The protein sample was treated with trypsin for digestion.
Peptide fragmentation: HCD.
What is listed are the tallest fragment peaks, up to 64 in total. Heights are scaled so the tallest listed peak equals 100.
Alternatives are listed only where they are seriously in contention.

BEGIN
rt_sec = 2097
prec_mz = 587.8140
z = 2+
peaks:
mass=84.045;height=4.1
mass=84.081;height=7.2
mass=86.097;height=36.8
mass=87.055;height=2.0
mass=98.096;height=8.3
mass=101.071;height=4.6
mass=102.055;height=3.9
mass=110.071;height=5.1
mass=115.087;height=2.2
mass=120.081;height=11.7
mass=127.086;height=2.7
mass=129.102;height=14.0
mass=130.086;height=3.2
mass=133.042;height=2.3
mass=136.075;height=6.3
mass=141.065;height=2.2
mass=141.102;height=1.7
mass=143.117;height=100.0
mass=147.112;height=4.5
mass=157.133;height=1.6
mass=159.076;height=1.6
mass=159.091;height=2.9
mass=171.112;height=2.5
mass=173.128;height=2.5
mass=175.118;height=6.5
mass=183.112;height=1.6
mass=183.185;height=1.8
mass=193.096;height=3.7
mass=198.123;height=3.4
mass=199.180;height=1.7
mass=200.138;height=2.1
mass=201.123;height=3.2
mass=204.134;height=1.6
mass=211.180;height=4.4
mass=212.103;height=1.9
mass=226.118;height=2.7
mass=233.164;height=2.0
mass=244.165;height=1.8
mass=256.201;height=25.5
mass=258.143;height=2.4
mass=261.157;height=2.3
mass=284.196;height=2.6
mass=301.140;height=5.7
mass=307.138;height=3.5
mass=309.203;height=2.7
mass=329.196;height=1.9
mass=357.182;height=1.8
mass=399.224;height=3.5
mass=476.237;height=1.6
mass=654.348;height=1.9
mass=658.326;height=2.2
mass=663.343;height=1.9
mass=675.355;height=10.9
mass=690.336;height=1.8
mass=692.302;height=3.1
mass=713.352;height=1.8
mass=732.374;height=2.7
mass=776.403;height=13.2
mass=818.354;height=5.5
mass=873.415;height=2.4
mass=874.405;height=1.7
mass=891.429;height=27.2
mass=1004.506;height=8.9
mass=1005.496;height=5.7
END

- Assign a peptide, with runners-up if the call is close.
  #1 [Carbamidomethyl]-IIDTPQFQR | very likely, 90%

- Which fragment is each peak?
  imm. Q-NH3 84.045
imm. L/I 86.097
imm. Q 101.071
imm. F 120.081
a1+ 143.117
b1+ 171.112
y1+ 175.118
int. PQ-CO 198.123
int. PQ 226.118
a2+ 256.201
b2+ 284.196
b3+ 399.224
y5-NH3+ 658.326
y5+ 675.355
y6+ 776.403
y7-H2O+ 873.415
y7-NH3+ 874.405
y7+ 891.429
y8+ 1004.506

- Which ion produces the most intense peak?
  The m/z 143.117 peak is a1+, meaning the first residue (I), charge 1+, minus CO.